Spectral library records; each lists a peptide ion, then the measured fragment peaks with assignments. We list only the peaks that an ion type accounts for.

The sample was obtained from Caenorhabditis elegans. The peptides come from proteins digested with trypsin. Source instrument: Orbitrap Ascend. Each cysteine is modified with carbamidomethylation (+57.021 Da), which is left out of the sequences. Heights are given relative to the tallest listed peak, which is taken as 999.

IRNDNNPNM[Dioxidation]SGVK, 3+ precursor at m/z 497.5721
129.102 127 y(1)-H2O
130.086 79 y(1)-NH3
147.113 138 y(1)
230.077 45 internal-ND
253.166 45 b(2)-NH3
303.203 42 y(3)
307.157 37 b(5)++
355.664 287 b(6)-NH3++
364.178 57 b(6)++
374.172 69 y(7)-NH3++
375.133 38 internal-PNM[Dioxidation]
382.684 954 y(7)++
390.235 51 y(4)
491.897 285 precursor-NH3+++
499.262 181 b(4)
553.266 159 y(5)
613.305 473 b(5)
618.253 47 internal-PNM[Dioxidation]SGV
650.282 78 y(6)-NH3
667.308 331 y(6)
699.351 58 a(6)
710.322 177 b(6)-NH3
727.348 641 b(6)
747.336 94 y(7)-NH3
764.360 999 y(7)
Posterior probability: 0.90